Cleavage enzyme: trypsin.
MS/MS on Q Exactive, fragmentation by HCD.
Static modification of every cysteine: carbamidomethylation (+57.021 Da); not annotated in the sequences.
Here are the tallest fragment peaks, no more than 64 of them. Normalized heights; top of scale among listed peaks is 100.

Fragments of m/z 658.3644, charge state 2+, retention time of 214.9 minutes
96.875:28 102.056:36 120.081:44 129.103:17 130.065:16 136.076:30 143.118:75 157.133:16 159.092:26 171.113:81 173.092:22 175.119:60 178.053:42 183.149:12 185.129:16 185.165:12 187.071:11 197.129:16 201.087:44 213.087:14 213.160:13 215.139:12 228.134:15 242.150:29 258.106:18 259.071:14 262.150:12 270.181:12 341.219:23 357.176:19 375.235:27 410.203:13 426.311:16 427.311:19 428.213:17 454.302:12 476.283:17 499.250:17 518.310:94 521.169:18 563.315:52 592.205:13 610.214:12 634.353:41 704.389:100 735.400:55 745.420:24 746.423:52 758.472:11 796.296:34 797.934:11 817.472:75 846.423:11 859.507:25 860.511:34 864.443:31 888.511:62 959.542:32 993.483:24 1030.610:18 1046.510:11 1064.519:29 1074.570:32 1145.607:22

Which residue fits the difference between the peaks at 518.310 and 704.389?
A difference of 186.079 is observed; it matches tryptophan (W), residue mass 186.079.

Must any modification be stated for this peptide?
No, nothing to report.

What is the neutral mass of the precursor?
That works out to 1314.714 Da: (m/z − 1.00728) × 2.

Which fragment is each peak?
y1 +R 175.119, y4 +PFV 518.310, y5 +W 704.389, y6 +L 817.472, y7 +A 888.511, y8 +A 959.542, y9 +D 1074.570, y10 +A 1145.607, b2 +GL 171.113, b3 +A 242.150, b4 +D 357.176, b5 +A 428.213, b6 +A 499.250, b5-H2O 410.203, a2 143.118, internal LA-CO 157.133, internal LA 185.129, internal AD 187.071, internal ADA 258.106, imm. F 120.081, imm. W 159.092

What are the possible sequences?
GLADAALWPFVR (prob. 0.99)

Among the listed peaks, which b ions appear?
b2, b3, b4, b5 and b6.

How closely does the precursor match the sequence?
Calc. m/z 658.3615, error +4.4 ppm.

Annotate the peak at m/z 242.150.
The signal at m/z 242.150 is annotated b3: the first 3 residues (GLA), charge 1+.

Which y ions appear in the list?
y1, y4, y5, y6, y7, y8, y9 and y10.